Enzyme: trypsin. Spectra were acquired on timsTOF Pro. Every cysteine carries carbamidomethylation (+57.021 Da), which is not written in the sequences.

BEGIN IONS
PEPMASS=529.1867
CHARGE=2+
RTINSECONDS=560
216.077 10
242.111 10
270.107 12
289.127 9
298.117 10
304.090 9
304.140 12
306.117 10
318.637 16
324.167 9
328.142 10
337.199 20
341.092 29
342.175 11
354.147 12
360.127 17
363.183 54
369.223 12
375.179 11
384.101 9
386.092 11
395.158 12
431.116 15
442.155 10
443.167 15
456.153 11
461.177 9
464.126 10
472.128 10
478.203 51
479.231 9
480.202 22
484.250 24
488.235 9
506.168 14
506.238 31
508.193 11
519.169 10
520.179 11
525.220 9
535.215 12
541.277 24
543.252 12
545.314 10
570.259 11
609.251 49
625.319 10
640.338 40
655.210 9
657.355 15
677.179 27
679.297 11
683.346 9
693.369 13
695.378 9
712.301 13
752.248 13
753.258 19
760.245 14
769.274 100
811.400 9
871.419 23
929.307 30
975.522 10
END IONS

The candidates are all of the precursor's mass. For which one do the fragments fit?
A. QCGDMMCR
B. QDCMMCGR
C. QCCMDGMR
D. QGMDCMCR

Answer: C (QCCMDGMR). Count of matched b and y ions: 2 for A, 1 for B, 5 for C and 1 for D.

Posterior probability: 0.99
Marked peaks: y3 at 363.183; b3-H2O at 431.116; y7-H2O^2+ at 456.153; y4-NH3 at 461.177; int. CMDG at 464.126; y4 at 478.203; prec-H2O^2+ at 520.179; y5 at 609.251; b5-H2O at 677.179; y6-NH3 at 752.248; y6 at 769.274; y7 at 929.307